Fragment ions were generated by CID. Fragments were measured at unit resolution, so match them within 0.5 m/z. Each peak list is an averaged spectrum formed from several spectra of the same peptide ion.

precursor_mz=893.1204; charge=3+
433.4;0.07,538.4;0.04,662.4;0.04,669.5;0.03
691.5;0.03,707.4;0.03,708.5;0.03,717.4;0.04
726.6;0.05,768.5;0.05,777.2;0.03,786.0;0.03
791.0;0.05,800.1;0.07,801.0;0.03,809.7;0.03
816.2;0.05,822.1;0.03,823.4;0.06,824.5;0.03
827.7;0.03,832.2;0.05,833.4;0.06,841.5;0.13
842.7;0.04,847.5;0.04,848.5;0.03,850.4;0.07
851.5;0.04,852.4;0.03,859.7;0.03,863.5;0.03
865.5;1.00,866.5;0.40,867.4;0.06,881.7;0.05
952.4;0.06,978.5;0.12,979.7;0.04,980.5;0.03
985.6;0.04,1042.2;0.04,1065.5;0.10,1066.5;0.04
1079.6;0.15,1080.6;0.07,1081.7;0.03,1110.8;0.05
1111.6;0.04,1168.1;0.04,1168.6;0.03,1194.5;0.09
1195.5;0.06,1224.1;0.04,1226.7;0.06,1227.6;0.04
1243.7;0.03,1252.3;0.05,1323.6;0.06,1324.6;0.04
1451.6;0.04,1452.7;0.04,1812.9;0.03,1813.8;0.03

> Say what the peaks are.
538.4 = y4 | 768.5 = y6 +TE | 865.5 = y7 +P | 978.5 = y8 +I | 1079.6 = y9 +T | 1226.7 = y10 +F | 863.5 = y14^2 | 985.6 = y16^2 +DE | 1042.2 = y17^2 +L | 1168.1 = y19^2 +DH | 823.4 = b7 | 952.4 = b8 +E | 1065.5 = b9 +L | 1194.5 = b10 +E | 1323.6 = b11 +E | 662.4 = b11^2 | 1451.6 = b12 +Q | 800.1 = b13^2 +F | 850.4 = b14^2 +T | 1812.9 = b15 +I | 1252.3 = b21^2 | 847.5 = y7-H2O | 841.5 = b14-H2O^2 | 824.5 = b7 13C | 866.5 = y7 13C | 1066.5 = b9 13C | 1080.6 = y9 13C | 1195.5 = b10 13C | 1227.6 = y10 13C | 1324.6 = b11 13C | 1452.7 = b12 13C | 1813.8 = b15 13C

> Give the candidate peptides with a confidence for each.
TLQDHLDELEEQFTIPTELLHR (99%)

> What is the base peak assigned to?
The ion y7 gives the peak at m/z 865.5; it corresponds to the last 7 residues (PTELLHR), charge 1+.

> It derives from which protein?
Hexokinase-1 (hxk1, Q09756), residues 26 to 47.

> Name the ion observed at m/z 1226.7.
Ion: y10. m/z: 1226.7. Corresponds to the last 10 residues (FTIPTELLHR), charge 1+.